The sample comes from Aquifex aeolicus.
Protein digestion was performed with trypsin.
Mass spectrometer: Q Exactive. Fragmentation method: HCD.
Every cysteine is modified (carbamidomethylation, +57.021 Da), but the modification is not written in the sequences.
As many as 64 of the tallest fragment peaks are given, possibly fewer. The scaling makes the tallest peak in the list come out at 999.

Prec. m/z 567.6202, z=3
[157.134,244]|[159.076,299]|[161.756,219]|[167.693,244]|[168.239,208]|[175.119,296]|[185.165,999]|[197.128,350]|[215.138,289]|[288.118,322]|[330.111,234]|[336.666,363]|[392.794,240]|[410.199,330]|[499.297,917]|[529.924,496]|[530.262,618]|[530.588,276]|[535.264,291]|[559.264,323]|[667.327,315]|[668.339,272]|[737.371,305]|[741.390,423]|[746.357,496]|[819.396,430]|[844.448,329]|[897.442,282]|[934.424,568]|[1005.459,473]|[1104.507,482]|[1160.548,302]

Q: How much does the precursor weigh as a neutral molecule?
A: 1699.839 Da [(m/z − 1.00728) × 3].

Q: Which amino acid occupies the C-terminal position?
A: The residue is arginine (R).

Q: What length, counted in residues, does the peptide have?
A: Length: 15 residues.

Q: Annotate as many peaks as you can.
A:
y1 +R	175.119
y4 +CVT	535.264
y5++ +H	336.666
y6 +F	819.396
y6++	410.199
y7 +D	934.424
y8 +A	1005.459
y9 +V	1104.507
y14+++	529.924
SAE internal	288.118
y14+++ isotope	530.262

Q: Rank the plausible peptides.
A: LPSAEVVADFHCVTR
Confidence: 0.99
Lower-ranked matches: none close